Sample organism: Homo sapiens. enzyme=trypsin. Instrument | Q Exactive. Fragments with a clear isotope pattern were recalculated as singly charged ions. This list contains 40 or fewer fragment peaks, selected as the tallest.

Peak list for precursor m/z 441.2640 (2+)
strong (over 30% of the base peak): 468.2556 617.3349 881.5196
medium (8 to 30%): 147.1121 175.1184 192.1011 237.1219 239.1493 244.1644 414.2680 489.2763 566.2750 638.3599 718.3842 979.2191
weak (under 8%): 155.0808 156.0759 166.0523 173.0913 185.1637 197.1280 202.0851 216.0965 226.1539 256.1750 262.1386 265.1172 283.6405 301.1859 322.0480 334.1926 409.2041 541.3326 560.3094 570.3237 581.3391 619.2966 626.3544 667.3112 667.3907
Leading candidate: VRPDLGPK (99%)
Elemental formula: C39H68N12O11; Intensity explained: 59%; Measured neutral mass: 880.513 Da
Peaks accounted for:
parent 881.5196
b4 468.2556
b6 638.3599
y4 414.2680
b7-NH3 718.3842
y2 244.1644
y1 147.1121
b2-NH3 239.1493
b2 256.1750
y3 301.1859
y2-H2O 226.1539
y6 626.3544
b5 581.3391